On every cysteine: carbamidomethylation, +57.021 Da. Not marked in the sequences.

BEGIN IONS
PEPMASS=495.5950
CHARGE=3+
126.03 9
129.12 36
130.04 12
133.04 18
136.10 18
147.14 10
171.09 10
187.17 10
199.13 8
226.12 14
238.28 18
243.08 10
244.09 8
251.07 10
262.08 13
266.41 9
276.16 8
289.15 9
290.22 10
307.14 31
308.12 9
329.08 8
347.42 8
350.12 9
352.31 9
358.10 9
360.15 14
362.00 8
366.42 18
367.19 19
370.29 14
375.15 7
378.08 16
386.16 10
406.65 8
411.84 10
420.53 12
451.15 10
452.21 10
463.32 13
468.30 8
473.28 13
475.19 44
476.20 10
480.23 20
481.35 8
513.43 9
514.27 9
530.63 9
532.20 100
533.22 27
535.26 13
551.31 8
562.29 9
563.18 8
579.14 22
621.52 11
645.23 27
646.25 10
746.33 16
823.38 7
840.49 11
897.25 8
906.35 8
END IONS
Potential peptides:
1) KTHIVCTLGPACK, 99%
Molecular formula: C63H109N19O18S2
Calculated monoisotopic mass: 1483.7639 Da
Matched intensity: 52%
Cleavages seen: 10 of 12
Precursor neutral mass: 1483.763 Da
Peak labels: 532.20 y5 | 475.19 y4 | 129.12 y1-H2O | 307.14 y2 | 533.22 y5 isotope | 645.23 y6 | 480.23 b4 | 367.19 b3 | 238.28 y4++ | 746.33 y7 | 378.08 y3 | 370.29 b6++ | 360.15 y3-H2O | 646.25 y6 isotope | 290.22 b5++ | 476.20 y4 isotope | 147.14 y1 | 411.84 b7-H2O++ | 562.29 b5-NH3 | 350.12 b3-NH3 | 906.35 y8 | 481.35 b4 isotope | 823.38 b7-NH3

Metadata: Derived from Plasmodium berghei anka. Experimental condition: strain: ANKA. Fragment tolerance: 0.5 m/z.